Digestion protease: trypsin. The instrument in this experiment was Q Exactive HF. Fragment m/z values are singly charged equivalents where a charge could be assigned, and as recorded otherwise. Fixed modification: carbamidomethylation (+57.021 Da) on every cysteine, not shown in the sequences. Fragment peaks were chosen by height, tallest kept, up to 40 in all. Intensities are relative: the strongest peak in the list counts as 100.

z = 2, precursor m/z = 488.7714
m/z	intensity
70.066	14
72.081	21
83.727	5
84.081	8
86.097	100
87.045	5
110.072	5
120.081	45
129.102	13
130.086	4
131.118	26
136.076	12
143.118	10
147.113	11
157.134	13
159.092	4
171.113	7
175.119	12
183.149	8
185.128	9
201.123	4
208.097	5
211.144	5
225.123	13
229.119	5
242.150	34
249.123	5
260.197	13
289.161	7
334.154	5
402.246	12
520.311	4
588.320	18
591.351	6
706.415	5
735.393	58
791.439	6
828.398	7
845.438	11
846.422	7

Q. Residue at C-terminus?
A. Arginine, i.e. R.

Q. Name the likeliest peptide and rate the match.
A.
  LQFWINR: 0.99

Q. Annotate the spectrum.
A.
  175.119 y1 +R
  289.161 y2 +N
  402.246 y3 +I
  588.320 y4 +W
  735.393 y5 +F
  242.150 b2 +LQ
  846.422 y6-NH3
  225.123 b2-NH3
  334.154 internal FW
  86.097 immonium L/I
  120.081 immonium F
  159.092 immonium W

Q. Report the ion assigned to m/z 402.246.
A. At m/z 402.246: y3, corresponding to the last 3 residues (INR), charge 1+.

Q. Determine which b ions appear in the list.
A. b2.